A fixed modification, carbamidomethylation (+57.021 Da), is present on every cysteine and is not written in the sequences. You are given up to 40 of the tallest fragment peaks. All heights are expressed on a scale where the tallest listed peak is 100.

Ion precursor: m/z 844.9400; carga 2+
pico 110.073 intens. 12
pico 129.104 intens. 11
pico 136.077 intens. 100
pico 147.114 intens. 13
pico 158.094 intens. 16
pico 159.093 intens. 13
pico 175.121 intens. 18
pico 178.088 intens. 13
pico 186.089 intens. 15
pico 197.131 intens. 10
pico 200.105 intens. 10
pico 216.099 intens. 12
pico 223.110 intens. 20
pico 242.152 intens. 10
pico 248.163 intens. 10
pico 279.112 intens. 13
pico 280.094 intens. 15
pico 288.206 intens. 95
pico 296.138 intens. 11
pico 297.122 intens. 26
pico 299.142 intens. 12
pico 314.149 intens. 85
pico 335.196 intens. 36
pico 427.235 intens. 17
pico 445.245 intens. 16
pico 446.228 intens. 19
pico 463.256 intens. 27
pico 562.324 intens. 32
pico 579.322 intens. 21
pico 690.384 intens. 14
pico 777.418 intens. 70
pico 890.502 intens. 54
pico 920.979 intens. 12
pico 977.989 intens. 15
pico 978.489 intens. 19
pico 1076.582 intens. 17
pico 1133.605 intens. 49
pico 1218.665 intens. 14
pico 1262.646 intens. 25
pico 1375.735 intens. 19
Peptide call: NAQLEGWLSQVQSTK, 99%
Modified residues: none
Elemental formula: C73H117N21O25
Monoisotopic mass: 1687.8529 Da
Mass error: +7.4 ppm
Bonds covered: 13 of 14
Protein's organism: Homo sapiens
Neutral mass: 1687.865 Da
Identified fragments:
y1-18 129.104
y1 147.114
a2 158.094
Imm-W 159.093
b2 186.089
int. AQ 200.105
int. SQ 216.099
int. QL 242.152
y2 248.163
b3-18 296.138
b3-17 297.122
b3 314.149
y3 335.196
b4 427.235
y4-18 445.245
y4-17 446.228
y4 463.256
y5 562.324
y6 690.384
y7 777.418
y8 890.502
y9 1076.582
y10 1133.605
y11 1262.646
y12 1375.735

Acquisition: The analysed material came from Homo sapiens. Fragmentation by HCD.